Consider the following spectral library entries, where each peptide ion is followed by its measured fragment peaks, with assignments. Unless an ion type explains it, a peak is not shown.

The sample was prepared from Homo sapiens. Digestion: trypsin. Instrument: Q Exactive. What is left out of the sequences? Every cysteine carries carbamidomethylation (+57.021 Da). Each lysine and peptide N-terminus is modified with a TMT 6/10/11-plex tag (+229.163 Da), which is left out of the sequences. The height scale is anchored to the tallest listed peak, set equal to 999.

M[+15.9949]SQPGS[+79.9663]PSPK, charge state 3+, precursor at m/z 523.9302
783.453 <47> (y6-H3PO4);
682.371 <68> (b5-CH4SO);
657.413 <64> (y4);
592.296 <413> (b3);
574.285 <47> (b3-H2O);
564.301 <132> (a3);
560.360 <233> (y3);
542.350 <78> (y3-H2O);
528.297 <489> (b3-CH4SO);
473.328 <999> (y2);
464.237 <168> (b2);
400.239 <178> (b2-CH4SO);
377.205 <142> (b1);
376.275 <557> (y1);
363.720 <80> (y5-H3PO4^2);
237.168 <202> (y2^2);
230.170 <429> (cleaved tag);
185.092 <86> (int. PS);
167.081 <262> (int. PS-H2O);
157.097 <145> (int. PS-CO);
155.081 <75> (int. PG)
Certainty: near certain

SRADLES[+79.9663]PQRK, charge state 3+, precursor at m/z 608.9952
970.511 <103> (b7-H3PO4);
901.490 <75> (b6);
755.423 <119> (b5-NH3);
659.367 <372> (b4);
643.408 <88> (y3-NH3);
642.339 <367> (b4-NH3);
576.335 <238> (precursor-H3PO4^3);
534.821 <158> (y7-H3PO4^2);
515.350 <85> (y2-NH3);
473.302 <76> (b2);
413.758 <110> (y5-H3PO4^2);
379.247 <329> (y4^2);
376.275 <308> (y1);
370.733 <104> (y4-NH3^2);
330.186 <220> (b4^2);
230.170 <999> (cleaved tag);
112.087 <151> (R-NH3 immonium)
Certainty: near certain